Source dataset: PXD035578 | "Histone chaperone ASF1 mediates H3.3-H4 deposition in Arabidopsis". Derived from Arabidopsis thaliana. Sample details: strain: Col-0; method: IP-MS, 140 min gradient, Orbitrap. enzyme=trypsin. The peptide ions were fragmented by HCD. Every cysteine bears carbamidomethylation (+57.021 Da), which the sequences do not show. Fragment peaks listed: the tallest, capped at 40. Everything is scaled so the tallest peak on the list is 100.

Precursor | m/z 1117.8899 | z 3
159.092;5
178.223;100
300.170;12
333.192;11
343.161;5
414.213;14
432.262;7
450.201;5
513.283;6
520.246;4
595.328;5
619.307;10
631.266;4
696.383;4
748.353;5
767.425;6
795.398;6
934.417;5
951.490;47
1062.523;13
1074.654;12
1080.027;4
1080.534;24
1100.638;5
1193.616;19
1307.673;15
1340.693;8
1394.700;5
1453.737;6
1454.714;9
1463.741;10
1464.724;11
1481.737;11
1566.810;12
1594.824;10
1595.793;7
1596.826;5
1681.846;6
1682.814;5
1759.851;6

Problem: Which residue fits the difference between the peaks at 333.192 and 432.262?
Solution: With a residue mass of 99.068, valine (V) matches the gap of 99.070.

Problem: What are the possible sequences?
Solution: LWNVPRPSLEDSSISSENFIEPSATYVWK
Estimated probability: 0.99

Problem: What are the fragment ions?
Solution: 159.092 W immonium | 300.170 b2+ | 333.192 y2+ | 414.213 b3+ | 432.262 y3+ | 513.283 b4+ | 595.328 y4+ | 619.307 internal-PSATYV | 951.490 y8+ | 1062.523 y9-H2O+ | 1080.027 b19++ | 1080.534 y9+ | 1193.616 y10+ | 1307.673 b11+ | 1340.693 y11+ | 1394.700 b12+ | 1453.737 a13+ | 1454.714 y12+ | 1463.741 b13-H2O+ | 1464.724 b13-NH3+ | 1481.737 b13+ | 1594.824 b14+ | 1681.846 b15+

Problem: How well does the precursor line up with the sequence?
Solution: Referenced to the computed m/z of 1117.8893, the error is +0.6 ppm.